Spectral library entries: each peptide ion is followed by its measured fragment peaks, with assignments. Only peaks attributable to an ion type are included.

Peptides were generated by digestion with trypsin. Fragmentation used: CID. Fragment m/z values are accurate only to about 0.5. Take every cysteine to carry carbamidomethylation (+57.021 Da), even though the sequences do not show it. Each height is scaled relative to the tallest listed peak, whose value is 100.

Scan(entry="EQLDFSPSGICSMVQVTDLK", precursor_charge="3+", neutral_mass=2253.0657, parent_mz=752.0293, mzs=np.array([375.04, 476.20, 633.21, 703.25, 717.79, 720.09, 768.23, 802.42, 811.49, 817.34, 885.20, 890.03, 933.37, 940.32, 1020.50]), intensities=np.array([39, 35, 43, 70, 65, 51, 64, 56, 100, 30, 50, 70, 26, 72, 28]), annotation=["y3", "y4", "b5", "y6", "b13-H2O++", "b6", "y14++", "y7", "y15++", "b7", "y16++", "b16++", "y8", "b17++", "y9"])
Reliability: 0.99

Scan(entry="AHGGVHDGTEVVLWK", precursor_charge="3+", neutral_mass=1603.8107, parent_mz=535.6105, mzs=np.array([209.02, 333.14, 337.76, 366.13, 416.40, 422.20, 446.26, 512.01, 523.93, 529.69, 580.33, 636.94, 644.38, 698.94, 773.39, 931.53, 1046.44, 1047.41]), intensities=np.array([14, 7, 8, 5, 19, 5, 16, 28, 99, 47, 16, 8, 7, 100, 11, 6, 11, 6]), annotation=["b2", "y2", "b7++", "b8++", "b9++", "b5", "y3", "y14+++", "y9++", "precursor-H2O+++", "b12++", "b13++", "y5", "y13++", "y6", "y8", "y9", "y9 M+1"])
Reliability: 0.99

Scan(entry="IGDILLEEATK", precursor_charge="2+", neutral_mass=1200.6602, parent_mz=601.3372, mzs=np.array([286.15, 399.18, 448.24, 512.21, 577.25, 591.95, 690.33, 691.36, 803.43, 804.49]), intensities=np.array([11, 31, 12, 37, 24, 100, 54, 12, 55, 12]), annotation=["b3", "b4", "y4", "b5", "y5", "precursor-H2O++", "y6", "y6 M+1", "y7", "y7 M+1"])
Reliability: 0.99